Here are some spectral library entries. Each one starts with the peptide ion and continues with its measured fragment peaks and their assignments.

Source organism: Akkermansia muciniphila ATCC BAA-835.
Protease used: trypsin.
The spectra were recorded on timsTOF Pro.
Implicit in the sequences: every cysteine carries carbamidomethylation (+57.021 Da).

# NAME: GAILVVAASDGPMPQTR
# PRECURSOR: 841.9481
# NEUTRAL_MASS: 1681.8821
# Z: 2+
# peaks
242.1516; 5 <b3>
256.1693; 6
276.1657; 6 <y2>
296.1971; 9
311.1740; 7
313.2230; 5
341.2166; 51 <VVAA internal>
342.2273; 5
354.2214; 8
355.2166; 9
355.2338; 49 <b4>
355.8967; 5
356.2281; 7
357.2410; 9
357.2619; 6
384.2213; 5
384.2679; 6
398.2771; 12
411.2882; 5
426.3076; 12 <a5>
436.2873; 9 <b5-H2O>
444.2039; 5
454.2987; 81 <b5>
467.3096; 4
497.2961; 7
497.3419; 9
501.2758; 43 <y4>
511.3242; 19
525.3328; 14
525.3646; 5
525.3791; 5
553.3716; 36 <b6>
566.2682; 5
582.3599; 10
596.3766; 8
596.4167; 9
597.4078; 8
605.2713; 5
615.2917; 7 <y12++>
624.4010; 31 <b7>
624.4176; 9
643.3082; 5
654.4224; 5
655.3535; 6
665.3337; 6
683.4097; 5
695.4359; 12 <b8>
711.4329; 18
721.8813; 8
729.3389; 8
729.3690; 38 <y6>
782.4654; 10 <b9>
783.4794; 9
786.3889; 69 <y7>
808.3955; 4
901.4156; 15 <y8>
902.3835; 5
903.4199; 5
971.4142; 5 <y9-NH3>
988.4485; 100 <y9>
1059.4797; 39 <y10>
1130.5273; 45 <y11>
1230.5885; 6
1681.8955; 17
//
Confidence: 0.99